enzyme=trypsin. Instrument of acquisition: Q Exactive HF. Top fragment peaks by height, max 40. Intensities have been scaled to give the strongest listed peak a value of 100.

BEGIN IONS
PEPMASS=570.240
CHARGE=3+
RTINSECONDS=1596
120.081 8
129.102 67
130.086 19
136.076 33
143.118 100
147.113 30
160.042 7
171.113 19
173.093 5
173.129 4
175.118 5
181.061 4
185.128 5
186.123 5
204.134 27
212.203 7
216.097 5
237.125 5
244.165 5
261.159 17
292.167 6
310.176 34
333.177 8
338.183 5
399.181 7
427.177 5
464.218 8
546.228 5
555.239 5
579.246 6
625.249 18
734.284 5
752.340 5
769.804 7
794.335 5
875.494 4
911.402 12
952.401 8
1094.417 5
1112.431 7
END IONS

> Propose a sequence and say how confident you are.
{"GIASMHC(+57.02)SANTDMEGK": 0.99}

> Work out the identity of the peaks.
- y1-H2O, 129.102
- y1-NH3, 130.086
- a2, 143.118
- y1, 147.113
- b2, 171.113
- IA internal, 185.128
- y2-H2O, 186.123
- y2, 204.134
- NT internal, 216.097
- y3, 333.177
- ASMH internal, 427.177
- y4, 464.218
- y5, 579.246
- y11^2, 625.249
- y13^2, 734.284
- y14^2, 769.804
- y7, 794.335
- y9, 952.401
- y10-H2O, 1094.417
- y10, 1112.431

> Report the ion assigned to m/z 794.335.
It is y7 at m/z 794.335: the last 7 residues (NTDMEGK), charge 1+.